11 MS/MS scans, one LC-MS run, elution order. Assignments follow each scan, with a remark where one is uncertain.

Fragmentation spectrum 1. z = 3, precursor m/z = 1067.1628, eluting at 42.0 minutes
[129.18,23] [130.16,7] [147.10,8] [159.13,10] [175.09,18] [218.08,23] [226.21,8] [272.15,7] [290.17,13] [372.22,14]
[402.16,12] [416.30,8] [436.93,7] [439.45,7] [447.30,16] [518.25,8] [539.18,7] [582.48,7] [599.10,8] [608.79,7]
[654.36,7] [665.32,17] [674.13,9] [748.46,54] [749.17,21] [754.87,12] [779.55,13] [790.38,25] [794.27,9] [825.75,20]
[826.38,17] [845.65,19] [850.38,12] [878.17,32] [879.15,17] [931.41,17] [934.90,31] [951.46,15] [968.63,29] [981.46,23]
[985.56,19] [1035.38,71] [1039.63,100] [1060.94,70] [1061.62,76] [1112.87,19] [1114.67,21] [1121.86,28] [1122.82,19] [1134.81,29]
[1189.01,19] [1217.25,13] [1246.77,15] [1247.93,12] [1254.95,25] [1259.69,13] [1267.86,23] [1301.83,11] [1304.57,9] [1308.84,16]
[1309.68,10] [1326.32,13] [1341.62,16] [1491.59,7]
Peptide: HRSNSFSDEREFSAPSTPTGTLEFAGGDAK with an M+1 precursor, 90%
Backbone bonds with an ion: 12 of 29 | Taxon: Mus musculus
Ion assignments: [(147.10, "y1"), (218.08, "y2"), (447.30, "y5"), (518.25, "y6"), (665.32, "y7"), (794.27, "y8"), (1134.81, "y22++"), (582.48, "b5"), (931.41, "b8"), (608.79, "b10++"), (790.38, "b13++"), (825.75, "b14++"), (968.63, "b17++"), (1267.86, "b23++"), (1491.59, "b28++"), (129.18, "y1-H2O"), (372.22, "y4-H2O"), (845.65, "b23+++ or y18-NH3++"), (1060.94, "parent-H2O+++")]

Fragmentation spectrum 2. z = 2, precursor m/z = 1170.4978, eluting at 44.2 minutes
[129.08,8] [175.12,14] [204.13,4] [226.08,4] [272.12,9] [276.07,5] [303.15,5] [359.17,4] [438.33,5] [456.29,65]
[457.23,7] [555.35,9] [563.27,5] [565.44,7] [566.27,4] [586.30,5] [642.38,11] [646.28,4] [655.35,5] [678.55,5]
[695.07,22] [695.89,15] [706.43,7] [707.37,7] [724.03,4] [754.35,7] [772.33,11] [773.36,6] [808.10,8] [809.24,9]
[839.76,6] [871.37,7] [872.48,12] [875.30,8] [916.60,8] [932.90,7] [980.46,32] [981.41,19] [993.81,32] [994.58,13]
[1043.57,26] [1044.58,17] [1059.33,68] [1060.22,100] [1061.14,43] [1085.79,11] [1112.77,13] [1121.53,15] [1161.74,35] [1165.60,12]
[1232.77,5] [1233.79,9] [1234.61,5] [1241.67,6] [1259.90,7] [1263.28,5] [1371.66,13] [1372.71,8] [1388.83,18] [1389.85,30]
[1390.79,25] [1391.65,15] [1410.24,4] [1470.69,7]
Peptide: VGECSGPAAVNNSS(+79.97)DTESVPSPR, 50% or VGECSGPAAVNNS(+79.97)SDTESVPSPR, 40%
Same sequence; the site is what is uncertain.
Taxon: Mus musculus
Ion assignments for the leading candidate: [(175.12, "y1"), (272.12, "y2"), (359.17, "y3"), (456.29, "y4"), (555.35, "y5"), (642.38, "y6"), (872.48, "y8"), (1241.67, "y11"), (678.55, "y12++"), (932.90, "y18++"), (772.33, "b9"), (871.37, "b10"), (438.33, "y4-H2O"), (1371.66, "y13-H3PO4"), (1470.69, "y14-H3PO4"), (1043.57, "y21-H3PO4++"), (129.08, "a2"), (1161.74, "parent-H2O++"), (457.23, "y4 13C"), (773.36, "b9 13C"), (1372.71, "y13-H3PO4 13C")]

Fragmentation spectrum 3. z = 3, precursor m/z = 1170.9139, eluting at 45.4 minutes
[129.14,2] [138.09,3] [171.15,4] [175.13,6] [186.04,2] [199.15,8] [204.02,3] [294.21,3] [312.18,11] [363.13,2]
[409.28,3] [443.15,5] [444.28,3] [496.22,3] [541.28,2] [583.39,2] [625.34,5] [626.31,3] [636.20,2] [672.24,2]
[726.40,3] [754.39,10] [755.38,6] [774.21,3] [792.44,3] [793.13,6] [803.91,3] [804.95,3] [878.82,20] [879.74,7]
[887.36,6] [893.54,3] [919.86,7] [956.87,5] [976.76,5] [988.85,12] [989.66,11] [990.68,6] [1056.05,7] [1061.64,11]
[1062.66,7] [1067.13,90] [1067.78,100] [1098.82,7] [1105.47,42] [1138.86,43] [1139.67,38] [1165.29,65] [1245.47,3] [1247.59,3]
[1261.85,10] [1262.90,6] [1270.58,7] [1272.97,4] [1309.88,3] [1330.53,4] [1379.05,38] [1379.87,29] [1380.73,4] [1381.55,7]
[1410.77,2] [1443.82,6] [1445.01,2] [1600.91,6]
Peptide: TPLPSEEPHQASLSSTLQRPSSLSSQQ(+0.98)SWSTR, 50% or TPLPSEEPHQASLSSTLQRPSSLSSQ(+0.98)QSWSTR, 40% or TPLPSEEPHQASLSSTLQRPSSLSSQQSWSTR with an M+1 precursor, 5%
Taxon: Mus musculus
Ion assignments for the leading candidate: [(175.13, "y1"), (363.13, "y3"), (636.20, "y5"), (893.54, "y7"), (1261.85, "y23++"), (1379.05, "y25++"), (1443.82, "y26++"), (199.15, "b2"), (312.18, "b3"), (409.28, "b4"), (496.22, "b5"), (625.34, "b6"), (754.39, "b7"), (1309.88, "b25++"), (294.21, "b3-H2O"), (171.15, "a2"), (1061.64, "y29-H2O+++ or y29-NH3+++"), (1067.13, "y29+++ or y9"), (1165.29, "parent-H2O+++"), (755.38, "b7 13C")]

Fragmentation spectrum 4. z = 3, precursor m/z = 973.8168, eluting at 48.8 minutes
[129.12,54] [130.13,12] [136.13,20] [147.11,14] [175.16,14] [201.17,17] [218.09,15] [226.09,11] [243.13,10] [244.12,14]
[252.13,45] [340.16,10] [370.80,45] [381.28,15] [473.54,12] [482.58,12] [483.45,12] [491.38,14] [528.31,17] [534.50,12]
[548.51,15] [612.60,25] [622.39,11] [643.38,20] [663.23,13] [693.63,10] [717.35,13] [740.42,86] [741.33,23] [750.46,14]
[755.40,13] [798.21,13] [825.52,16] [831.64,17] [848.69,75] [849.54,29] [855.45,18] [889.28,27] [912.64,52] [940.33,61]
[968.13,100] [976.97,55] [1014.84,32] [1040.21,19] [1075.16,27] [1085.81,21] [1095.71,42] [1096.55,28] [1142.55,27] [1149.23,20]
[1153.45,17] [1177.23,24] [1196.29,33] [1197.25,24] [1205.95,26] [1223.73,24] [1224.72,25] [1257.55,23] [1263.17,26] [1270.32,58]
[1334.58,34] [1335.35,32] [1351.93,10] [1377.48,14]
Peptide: HNKELQTMLKPGGQVDGDEALEFYAK with an M+1 precursor, 85%
Backbone bonds with an ion: 15 of 25 | Taxon: Mus musculus
Ion assignments: [(147.11, "y1"), (218.09, "y2"), (381.28, "y3"), (528.31, "y4"), (1142.55, "y10"), (1257.55, "y11"), (848.69, "y16++"), (912.64, "y17++"), (1149.23, "y21++"), (1205.95, "y22++"), (1270.32, "y23++"), (1334.58, "y24++"), (252.13, "b2"), (622.39, "b5"), (750.46, "b6"), (1095.71, "b9"), (548.51, "b9++"), (1223.73, "b10"), (612.60, "b10++"), (831.64, "b15++"), (889.28, "b16++"), (693.63, "b19+++"), (1075.16, "b20++"), (1196.29, "b22++"), (129.12, "y1-H2O"), (201.17, "y2-NH3"), (136.13, "immonium Y"), (1096.55, "b9 13C")]

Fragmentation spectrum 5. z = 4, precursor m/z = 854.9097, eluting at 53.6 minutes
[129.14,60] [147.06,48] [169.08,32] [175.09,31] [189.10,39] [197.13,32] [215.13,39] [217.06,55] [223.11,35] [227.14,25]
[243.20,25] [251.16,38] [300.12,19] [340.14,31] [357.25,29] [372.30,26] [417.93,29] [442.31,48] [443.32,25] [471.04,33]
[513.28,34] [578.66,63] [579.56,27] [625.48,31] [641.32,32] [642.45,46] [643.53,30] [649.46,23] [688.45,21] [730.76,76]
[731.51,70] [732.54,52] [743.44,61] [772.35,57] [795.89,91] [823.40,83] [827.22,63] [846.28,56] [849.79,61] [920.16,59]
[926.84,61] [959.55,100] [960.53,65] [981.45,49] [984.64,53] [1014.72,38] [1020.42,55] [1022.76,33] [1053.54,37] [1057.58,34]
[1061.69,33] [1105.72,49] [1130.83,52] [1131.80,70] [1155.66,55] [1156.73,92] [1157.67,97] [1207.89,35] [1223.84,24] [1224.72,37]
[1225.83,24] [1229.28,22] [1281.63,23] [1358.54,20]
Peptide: SEPELTTVAEVDESNGEEKSEPVSETEAPVVK with an M+1 precursor, 85% or SEPELTTVAEVDESN(+0.98)GEEKSEPVSETEAPVVK, 5%
Either deamidation, or the instrument picked a heavier isotope.
Backbone bonds with an ion: 10 of 31 | Taxon: Mus musculus
Ion assignments for the leading candidate: [(147.06, "y1"), (442.31, "y4"), (513.28, "y5"), (642.45, "y6"), (743.44, "y7"), (372.30, "y7++"), (959.55, "y9"), (1155.66, "y11"), (1130.83, "y21++"), (217.06, "b2"), (1057.58, "b10"), (1156.73, "b11"), (1229.28, "b23++"), (129.14, "y1-H2O"), (189.10, "a2"), (960.53, "y9 13C")]

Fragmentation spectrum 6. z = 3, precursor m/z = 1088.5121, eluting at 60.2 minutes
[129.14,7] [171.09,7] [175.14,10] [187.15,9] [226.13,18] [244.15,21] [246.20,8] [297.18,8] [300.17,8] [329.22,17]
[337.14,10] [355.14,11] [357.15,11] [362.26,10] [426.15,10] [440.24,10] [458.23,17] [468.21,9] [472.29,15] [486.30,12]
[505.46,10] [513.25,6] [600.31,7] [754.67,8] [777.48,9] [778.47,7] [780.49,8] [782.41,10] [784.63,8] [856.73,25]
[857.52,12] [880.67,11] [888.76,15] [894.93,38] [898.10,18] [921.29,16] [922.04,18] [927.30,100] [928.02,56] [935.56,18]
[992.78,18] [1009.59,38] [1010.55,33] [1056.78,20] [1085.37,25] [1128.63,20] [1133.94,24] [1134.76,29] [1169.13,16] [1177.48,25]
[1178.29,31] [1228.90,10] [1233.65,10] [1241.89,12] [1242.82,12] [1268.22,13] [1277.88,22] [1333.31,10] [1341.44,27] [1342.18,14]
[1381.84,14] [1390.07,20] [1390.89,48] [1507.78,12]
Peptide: not identified

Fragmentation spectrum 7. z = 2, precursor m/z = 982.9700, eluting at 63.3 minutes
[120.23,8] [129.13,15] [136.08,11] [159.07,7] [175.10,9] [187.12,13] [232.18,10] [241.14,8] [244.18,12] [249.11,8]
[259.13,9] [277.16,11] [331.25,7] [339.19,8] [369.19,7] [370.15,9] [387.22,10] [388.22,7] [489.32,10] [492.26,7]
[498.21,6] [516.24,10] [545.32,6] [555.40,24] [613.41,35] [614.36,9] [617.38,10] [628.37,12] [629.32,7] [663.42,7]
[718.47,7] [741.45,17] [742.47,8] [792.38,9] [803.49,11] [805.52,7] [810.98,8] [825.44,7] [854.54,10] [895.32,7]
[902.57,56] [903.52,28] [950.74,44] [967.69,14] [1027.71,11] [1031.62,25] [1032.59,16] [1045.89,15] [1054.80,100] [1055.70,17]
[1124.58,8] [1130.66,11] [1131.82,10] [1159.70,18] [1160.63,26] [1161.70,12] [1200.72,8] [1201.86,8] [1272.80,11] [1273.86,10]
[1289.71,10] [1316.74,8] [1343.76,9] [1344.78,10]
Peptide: M(+15.99)TDQEAIQDLWQWRK with an M+1 precursor, 85%
Backbone bonds with an ion: 9 of 14
Ion assignments: [(489.32, "y3"), (617.38, "y4"), (803.49, "y5"), (1031.62, "y7"), (1159.70, "y8"), (1272.80, "y9"), (1343.76, "y10"), (249.11, "b2"), (492.26, "b4"), (805.52, "b7"), (129.13, "y1-H2O"), (663.42, "y10-H2O++"), (232.18, "b2-NH3"), (120.23, "a1"), (159.07, "immonium W"), (1032.59, "y7 13C"), (1273.86, "y9 13C")]

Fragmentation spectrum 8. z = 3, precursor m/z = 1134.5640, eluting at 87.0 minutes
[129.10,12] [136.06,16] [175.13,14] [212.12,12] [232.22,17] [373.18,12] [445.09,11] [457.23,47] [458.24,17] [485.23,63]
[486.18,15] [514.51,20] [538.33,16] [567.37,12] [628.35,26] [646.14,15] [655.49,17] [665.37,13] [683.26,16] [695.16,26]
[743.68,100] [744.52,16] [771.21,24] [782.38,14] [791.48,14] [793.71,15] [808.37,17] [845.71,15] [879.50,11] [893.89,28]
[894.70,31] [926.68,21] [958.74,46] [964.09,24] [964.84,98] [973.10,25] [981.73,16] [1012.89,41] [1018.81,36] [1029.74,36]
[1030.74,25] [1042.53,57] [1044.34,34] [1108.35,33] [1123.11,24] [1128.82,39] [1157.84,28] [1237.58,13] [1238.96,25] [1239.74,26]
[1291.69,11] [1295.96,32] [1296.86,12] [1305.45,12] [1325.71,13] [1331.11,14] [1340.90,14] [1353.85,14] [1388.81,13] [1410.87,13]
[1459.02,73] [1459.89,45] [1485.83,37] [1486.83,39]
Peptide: FEAHPNDLYVEGLPENIPFRSPSWYGIPR with an M+1 precursor, 50% or FEAHPNDLYVEGLPEN(+0.98)IPFRSPSWYGIPR, 20%
Either deamidation, or the instrument picked a heavier isotope.
Ion assignments for the leading candidate: [(175.13, "y1"), (791.48, "y6"), (683.26, "y11++"), (845.71, "y14++"), (958.74, "y16++"), (1108.35, "y19++"), (1157.84, "y20++"), (1238.96, "y21++"), (1295.96, "y22++"), (1459.02, "y25++"), (973.10, "y25+++"), (1042.53, "y27+++"), (485.23, "b4"), (1485.83, "b13"), (743.68, "b13++"), (1305.45, "b23++"), (1018.81, "b18++ or y26+++"), (136.06, "immonium Y"), (486.18, "b4 13C"), (1486.83, "b13 13C")]

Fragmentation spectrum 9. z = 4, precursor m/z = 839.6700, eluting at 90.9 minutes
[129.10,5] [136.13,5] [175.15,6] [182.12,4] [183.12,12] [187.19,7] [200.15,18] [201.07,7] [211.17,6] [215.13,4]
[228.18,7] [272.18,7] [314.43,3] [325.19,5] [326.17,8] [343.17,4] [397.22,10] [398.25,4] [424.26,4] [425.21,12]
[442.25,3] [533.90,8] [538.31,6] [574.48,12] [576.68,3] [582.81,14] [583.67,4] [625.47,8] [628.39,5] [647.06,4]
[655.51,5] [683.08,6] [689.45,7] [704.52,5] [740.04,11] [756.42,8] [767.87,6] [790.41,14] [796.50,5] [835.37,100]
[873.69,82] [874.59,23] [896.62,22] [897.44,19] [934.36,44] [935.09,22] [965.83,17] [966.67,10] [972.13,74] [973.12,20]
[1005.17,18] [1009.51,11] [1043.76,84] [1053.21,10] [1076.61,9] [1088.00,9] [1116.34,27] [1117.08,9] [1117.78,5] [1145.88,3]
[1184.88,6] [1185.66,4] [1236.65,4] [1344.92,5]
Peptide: QVDVLIDTCHGEDALPN(+0.98)GLDVTFEVTELRR, 80% or QVDVLIDTCHGEDALPNGLDVTFEVTELRR with an M+1 precursor, 5%
Taxon: Mus musculus
Ion assignments for the leading candidate: [(175.15, "y1"), (625.47, "y10++"), (767.87, "y13++"), (873.69, "y15++"), (965.83, "y17++"), (1088.00, "y19++"), (1116.34, "y20++"), (790.41, "y21+++"), (1236.65, "y22++"), (1344.92, "y24++"), (934.36, "y25+++"), (972.13, "y26+++"), (1005.17, "y27+++"), (1043.76, "y28+++"), (1076.61, "y29+++"), (228.18, "b2"), (343.17, "b3"), (442.25, "b4"), (756.42, "y6-NH3"), (211.17, "b2-NH3"), (325.19, "b3-H2O"), (326.17, "b3-NH3"), (424.26, "b4-H2O"), (425.21, "b4-NH3"), (538.31, "b5-NH3"), (796.50, "b15-H2O++"), (200.15, "a2"), (835.37, "parent-H2O++++")]

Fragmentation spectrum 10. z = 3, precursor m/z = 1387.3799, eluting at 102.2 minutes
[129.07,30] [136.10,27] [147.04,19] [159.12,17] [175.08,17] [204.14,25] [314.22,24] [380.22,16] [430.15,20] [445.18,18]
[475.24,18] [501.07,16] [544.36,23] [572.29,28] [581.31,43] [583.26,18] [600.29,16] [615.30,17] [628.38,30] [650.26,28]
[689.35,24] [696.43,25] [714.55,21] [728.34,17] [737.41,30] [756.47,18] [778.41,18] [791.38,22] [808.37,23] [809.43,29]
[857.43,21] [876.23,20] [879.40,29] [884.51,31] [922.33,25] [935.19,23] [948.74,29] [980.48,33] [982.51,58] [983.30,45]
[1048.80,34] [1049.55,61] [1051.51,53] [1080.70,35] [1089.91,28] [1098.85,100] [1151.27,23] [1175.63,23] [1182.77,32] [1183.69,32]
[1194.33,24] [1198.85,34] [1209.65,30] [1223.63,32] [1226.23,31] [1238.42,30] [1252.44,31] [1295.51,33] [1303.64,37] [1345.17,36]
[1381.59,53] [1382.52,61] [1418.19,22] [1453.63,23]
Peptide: LYSVHQEGNKNVGLDIEAEVPAVKDMLEASILDTYLGK with an M+1 precursor, 70% or LYSVHQEGNKN(+0.98)VGLDIEAEVPAVKDMLEASILDTYLGK, 10% or LYSVHQEGN(+0.98)KNVGLDIEAEVPAVKDMLEASILDTYLGK, 5%
Ion assignments for the leading candidate: [(147.04, "y1"), (204.14, "y2"), (159.12, "y3++"), (581.31, "y5"), (696.43, "y6"), (809.43, "y7"), (922.33, "y8"), (1080.70, "y10"), (1209.65, "y11"), (1453.63, "y13"), (982.51, "y18++"), (600.29, "b5"), (728.34, "b6"), (857.43, "b7"), (884.51, "b16++"), (1048.80, "b19++"), (1098.85, "b20++"), (1182.77, "b22++"), (129.07, "y1-H2O"), (791.38, "y7-H2O"), (445.18, "b4-H2O"), (572.29, "a5"), (136.10, "immonium Y")]

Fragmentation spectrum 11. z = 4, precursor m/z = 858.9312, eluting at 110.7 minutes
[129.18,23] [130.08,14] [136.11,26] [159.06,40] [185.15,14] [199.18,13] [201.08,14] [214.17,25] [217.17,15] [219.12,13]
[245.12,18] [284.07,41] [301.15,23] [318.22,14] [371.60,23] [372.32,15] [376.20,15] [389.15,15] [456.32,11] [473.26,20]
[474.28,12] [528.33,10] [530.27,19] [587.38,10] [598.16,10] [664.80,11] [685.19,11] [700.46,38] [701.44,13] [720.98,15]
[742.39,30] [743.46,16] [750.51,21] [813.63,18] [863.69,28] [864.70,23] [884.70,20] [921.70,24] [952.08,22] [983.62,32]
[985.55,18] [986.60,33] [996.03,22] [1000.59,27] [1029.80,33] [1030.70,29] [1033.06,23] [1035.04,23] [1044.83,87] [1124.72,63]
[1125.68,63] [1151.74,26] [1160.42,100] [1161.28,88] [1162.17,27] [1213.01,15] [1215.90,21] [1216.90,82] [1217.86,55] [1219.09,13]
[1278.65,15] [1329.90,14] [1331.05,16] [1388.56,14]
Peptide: WNPFIDNIIASCSEDTSVRIWEIPDGGLKR with an M+1 precursor, 65%
Ion assignments: [(473.26, "y4"), (530.27, "y5"), (742.39, "y7"), (813.63, "y14++"), (921.70, "y16++"), (1029.80, "y18++"), (1124.72, "y20++"), (1160.42, "y21++"), (1216.90, "y22++"), (1044.83, "y28+++"), (301.15, "b2"), (1000.59, "b8"), (456.32, "y4-NH3"), (284.07, "b2-NH3"), (528.33, "b4-NH3"), (159.06, "immonium W"), (743.46, "y7 13C")]

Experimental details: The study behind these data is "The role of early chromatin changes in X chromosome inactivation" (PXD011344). Sample source (organism): Mus musculus. Protease: trypsin. MS instrument: Orbitrap Fusion | fragmentation: HCD. Fragments were measured at unit resolution, so match them within 0.5 m/z.